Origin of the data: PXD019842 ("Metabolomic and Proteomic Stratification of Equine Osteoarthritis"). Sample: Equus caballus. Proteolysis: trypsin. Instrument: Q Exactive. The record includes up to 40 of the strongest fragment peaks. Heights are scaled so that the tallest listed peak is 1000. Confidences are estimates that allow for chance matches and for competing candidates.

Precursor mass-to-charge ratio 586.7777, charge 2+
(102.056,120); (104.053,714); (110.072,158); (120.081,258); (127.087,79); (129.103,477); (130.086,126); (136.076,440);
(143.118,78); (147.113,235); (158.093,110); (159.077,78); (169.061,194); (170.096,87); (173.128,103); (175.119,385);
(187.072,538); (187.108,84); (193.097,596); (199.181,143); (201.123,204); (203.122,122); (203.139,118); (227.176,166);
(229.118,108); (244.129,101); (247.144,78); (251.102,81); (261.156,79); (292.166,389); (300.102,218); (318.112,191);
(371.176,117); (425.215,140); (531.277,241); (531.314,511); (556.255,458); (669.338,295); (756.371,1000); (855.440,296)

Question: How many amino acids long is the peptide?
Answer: It has 10 residues.

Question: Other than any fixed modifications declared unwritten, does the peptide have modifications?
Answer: No, nothing to report.

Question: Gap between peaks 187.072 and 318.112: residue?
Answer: Peak-to-peak difference 131.040; matches methionine (M), residue mass 131.040.

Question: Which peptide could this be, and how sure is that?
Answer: EGMVSIMSYR, probability 99%

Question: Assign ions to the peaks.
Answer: y(1) (175.119); y(3) (425.215); y(4) (556.255); y(5) (669.338); y(6) (756.371); y(7) (855.440); b(2) (187.072); b(3) (318.112); y(1)-NH3 (158.093); b(2)-H2O (169.061); b(3)-H2O (300.102); a(1) (102.056); a(2) (159.077); int. SI-CO (173.128); int. VS (187.108); int. SI (201.123); int. SY (251.102); immonium M (104.053); immonium Y (136.076)

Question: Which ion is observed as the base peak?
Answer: The peak at m/z 756.371 is the ion y(6), which here means the last 6 residues (SIMSYR), charge 1+.